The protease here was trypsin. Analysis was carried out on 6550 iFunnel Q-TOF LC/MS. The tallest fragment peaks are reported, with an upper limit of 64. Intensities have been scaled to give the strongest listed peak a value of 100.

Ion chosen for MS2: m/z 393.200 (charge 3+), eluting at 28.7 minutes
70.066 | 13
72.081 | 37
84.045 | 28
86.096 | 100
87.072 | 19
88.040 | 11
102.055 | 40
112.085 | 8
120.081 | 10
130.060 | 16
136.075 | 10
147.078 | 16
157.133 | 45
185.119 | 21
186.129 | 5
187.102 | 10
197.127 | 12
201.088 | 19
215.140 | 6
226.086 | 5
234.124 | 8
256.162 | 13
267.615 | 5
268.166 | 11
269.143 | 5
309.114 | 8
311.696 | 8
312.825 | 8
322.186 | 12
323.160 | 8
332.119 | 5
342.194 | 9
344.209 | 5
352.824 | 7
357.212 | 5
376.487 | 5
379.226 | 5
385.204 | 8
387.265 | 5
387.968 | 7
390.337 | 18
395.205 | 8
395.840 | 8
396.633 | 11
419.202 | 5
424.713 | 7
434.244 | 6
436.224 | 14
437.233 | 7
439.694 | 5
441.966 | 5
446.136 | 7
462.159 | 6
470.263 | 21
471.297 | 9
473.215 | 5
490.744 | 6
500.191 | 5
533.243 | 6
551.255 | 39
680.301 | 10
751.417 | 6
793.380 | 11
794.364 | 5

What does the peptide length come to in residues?
The peptide is 10 residues long.

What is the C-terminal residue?
Arginine, R.

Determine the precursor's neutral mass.
The value is 1176.578 Da, the product of (m/z − 1.00728) and 3.

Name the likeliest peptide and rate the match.
#1 ALAELEDNFR: 0.99

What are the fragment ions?
  322.19 y2 +FR
  436.22 y3 +N
  551.26 y4 +D
  680.30 y5 +E
  793.38 y6 +L
  256.16 b3 +ALA
  385.20 b4 +E
  419.20 y3-NH3
  533.24 y4-H2O
  267.62 y4-NH3 2+
  157.13 a2
  357.21 a4
  84.05 imm(E-H2O)
  86.10 imm(L/I)
  88.04 imm(D)
  102.06 imm(E)
  112.09 imm(R-NH3)
  120.08 imm(F)

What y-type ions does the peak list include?
y2, y3, y4, y5 and y6.

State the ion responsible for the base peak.
Peak m/z 86.096 -> imm(L/I): the immonium ion of leucine or isoleucine.

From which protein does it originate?
Small ribosomal subunit protein bS6 (rpsF, A0A7L9GL49), residues 70 to 79.